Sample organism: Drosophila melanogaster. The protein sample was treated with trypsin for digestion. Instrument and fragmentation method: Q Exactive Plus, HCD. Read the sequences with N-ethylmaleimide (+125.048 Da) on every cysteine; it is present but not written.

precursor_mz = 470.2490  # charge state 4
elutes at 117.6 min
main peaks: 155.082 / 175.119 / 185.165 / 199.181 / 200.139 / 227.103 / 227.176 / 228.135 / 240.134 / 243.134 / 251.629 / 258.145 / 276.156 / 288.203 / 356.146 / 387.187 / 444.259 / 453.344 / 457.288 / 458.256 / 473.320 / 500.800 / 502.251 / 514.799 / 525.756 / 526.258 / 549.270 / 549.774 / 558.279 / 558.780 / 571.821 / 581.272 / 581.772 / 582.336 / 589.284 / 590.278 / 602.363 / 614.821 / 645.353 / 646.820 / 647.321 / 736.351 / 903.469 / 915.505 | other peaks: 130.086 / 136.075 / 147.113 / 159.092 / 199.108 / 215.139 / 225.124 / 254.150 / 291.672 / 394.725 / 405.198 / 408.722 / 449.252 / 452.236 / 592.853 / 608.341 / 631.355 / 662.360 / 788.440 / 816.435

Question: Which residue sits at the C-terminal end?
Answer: Lysine, written K.

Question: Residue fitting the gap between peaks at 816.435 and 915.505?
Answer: The peaks are 99.070 apart, matching valine (V) with residue mass 99.068.

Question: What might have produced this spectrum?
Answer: KRFETPGVLNFSPEEK, probability 99%

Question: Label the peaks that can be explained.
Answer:
ion	m/z
y1-NH3	130.09
y1	147.11
y4(2+)	251.63
PGV internal	254.15
y2-H2O	258.15
y2	276.16
PEE internal	356.15
y3-H2O	387.19
y3	405.20
b7(2+)	408.72
b8-H2O(2+)	449.25
b8(2+)	458.26
y4	502.25
b9(2+)	514.80
b10(2+)	571.82
y5	589.28
b11(2+)	645.35
b5	662.36
y6	736.35
a7	788.44
b7	816.44
b8	915.51

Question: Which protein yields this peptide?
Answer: 2-oxoglutarate dehydrogenase, mitochondrial (Ogdh1, A8JNU6), residues 231 to 246.

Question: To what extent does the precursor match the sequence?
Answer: Theoretical m/z = 470.2494, thus error = -0.8 ppm.

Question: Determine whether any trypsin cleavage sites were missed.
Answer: 2, located after K1 and R2.

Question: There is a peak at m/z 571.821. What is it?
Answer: You are looking at b10(2+) at m/z 571.821, which corresponds to the first 10 residues (KRFETPGVLN), charge 2+.